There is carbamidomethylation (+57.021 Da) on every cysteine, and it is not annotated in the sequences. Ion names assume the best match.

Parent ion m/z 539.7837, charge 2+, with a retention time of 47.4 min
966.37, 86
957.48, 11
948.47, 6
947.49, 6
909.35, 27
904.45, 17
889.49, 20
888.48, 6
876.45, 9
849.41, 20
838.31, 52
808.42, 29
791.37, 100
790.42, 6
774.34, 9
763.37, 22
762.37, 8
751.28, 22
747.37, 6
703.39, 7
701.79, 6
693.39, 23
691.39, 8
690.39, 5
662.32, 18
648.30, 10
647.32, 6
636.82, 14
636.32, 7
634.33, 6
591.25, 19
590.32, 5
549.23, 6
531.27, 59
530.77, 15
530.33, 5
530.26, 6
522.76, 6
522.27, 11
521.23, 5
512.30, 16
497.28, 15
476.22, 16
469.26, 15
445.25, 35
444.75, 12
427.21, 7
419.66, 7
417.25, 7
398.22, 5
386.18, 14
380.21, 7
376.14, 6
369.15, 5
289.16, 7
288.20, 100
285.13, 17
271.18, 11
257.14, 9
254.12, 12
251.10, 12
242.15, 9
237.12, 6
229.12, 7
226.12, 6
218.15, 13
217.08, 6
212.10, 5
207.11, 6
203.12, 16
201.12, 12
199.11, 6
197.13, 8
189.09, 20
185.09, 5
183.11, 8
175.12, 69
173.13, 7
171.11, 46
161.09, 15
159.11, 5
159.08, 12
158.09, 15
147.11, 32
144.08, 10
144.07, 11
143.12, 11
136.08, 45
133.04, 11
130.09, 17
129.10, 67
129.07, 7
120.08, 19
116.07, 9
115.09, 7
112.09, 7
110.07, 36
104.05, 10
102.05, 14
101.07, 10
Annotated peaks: y1+ +R 175.12, y2+ +L 288.20, y3+ +E 417.25, y4+ +L 530.33, y5+ +Y 693.39, y6+ +D 808.42, b3+ +NRD 386.18, b4+ +Y 549.23, b5+ +L 662.32, b6+ +E 791.37, b7+ +L 904.45, y1-NH3+ 158.09, y7-NH3+ 947.49, b2-NH3+ 254.12, b3-NH3+ 369.15, b6-NH3+ 774.34, a5+ 634.33, a6+ 763.37, precursor-H2O++ 530.77, precursor-NH3++ 531.27, E immonium 102.05, R-NH3 immonium 112.09, Y immonium 136.08
Proposed peptide: NRDYLELR
Estimated probability: 99%
Runners-up: none found
PTMs: none; Share of listed intensity explained: 36%; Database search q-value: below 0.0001
Probably co-isolated: LGASCDWDR (2+), giving b2+ 171.11, b3+ 242.15, y3+ 476.22, y4+ 591.25, y5+ 751.28, y6+ 838.31, y7+ 909.35, y8+ 966.37

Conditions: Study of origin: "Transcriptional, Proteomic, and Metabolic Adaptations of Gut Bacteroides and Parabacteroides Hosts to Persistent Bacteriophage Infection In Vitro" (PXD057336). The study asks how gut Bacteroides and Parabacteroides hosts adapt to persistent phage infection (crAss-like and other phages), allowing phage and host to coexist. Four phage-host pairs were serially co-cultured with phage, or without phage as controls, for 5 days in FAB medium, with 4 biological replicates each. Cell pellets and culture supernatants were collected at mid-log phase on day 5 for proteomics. Proteins were proteolysed with trypsin. Note that the data were acquired on Orbitrap Exploris 480 with HCD fragmentation.